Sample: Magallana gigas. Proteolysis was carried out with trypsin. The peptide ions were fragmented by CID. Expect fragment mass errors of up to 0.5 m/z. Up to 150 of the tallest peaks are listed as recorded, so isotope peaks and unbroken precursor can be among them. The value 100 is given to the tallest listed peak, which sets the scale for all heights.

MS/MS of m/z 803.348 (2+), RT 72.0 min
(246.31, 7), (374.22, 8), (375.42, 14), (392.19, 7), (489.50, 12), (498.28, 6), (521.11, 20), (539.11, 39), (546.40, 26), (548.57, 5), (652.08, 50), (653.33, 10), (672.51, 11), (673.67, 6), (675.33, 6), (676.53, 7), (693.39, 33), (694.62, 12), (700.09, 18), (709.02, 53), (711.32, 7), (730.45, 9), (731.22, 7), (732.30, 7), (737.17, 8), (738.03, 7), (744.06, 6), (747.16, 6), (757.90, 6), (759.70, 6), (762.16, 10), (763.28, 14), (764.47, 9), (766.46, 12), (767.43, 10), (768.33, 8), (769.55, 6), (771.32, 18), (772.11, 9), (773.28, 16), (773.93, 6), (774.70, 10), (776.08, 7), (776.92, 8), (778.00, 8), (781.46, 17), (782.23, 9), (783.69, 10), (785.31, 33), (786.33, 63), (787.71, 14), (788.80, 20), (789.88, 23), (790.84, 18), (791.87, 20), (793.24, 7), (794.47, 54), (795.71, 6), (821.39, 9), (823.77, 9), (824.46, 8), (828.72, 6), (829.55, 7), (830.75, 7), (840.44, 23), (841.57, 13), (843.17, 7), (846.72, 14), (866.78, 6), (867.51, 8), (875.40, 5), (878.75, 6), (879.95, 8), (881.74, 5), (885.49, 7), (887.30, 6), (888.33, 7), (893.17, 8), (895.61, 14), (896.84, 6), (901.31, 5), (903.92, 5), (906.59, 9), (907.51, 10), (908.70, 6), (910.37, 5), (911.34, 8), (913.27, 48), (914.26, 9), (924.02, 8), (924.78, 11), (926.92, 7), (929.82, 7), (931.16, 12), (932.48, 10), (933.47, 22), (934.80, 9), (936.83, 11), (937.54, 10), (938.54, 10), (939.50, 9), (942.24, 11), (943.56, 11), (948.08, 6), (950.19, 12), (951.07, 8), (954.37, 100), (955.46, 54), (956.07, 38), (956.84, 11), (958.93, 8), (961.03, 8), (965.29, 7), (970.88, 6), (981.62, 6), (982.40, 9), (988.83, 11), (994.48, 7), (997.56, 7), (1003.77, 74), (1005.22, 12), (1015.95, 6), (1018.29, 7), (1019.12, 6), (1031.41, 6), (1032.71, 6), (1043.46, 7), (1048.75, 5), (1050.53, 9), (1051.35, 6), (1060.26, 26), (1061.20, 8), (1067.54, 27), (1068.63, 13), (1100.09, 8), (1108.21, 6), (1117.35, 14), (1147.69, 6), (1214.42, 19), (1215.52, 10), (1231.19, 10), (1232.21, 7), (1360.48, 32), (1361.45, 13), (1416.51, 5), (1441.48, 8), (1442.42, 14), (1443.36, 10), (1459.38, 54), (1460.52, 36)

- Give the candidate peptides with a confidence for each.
  (+42.01)-M(+15.99)DSFLNM(+15.99)FGNEVK, almost certain, 99%

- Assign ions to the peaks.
  246.31 y2, 546.40 y5, 693.39 y6, 840.44 y7, 954.37 y8, 1067.54 y9, 1416.51 y12, 709.02 y12²⁺, 392.19 b3, 539.11 b4, 652.08 b5, 913.27 b7, 1060.26 b8, 1117.35 b9, 1360.48 b11, 1459.38 b12, 675.33 y6-H2O, 521.11 b4-H2O, 1043.46 b8-NH3, 1441.48 b12-H2O, 1442.42 b12-NH3, 1214.42 y10 or b10-NH3, 794.47 precursor-H2O²⁺, 841.57 y7+i, 914.26 b7+i, 955.46 y8+i, 1061.20 b8+i, 1068.63 y9+i, 1361.45 b11+i, 1443.36 b12-NH3+i, 1460.52 b12+i

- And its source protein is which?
  Transmembrane BAX inhibitor motif-containing protein 4 (A0A8W8LM38), residues 16 to 28 (other genes whose proteins hold it: 2).

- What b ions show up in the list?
  b3, b4, b5, b7, b8, b9, b11 and b12.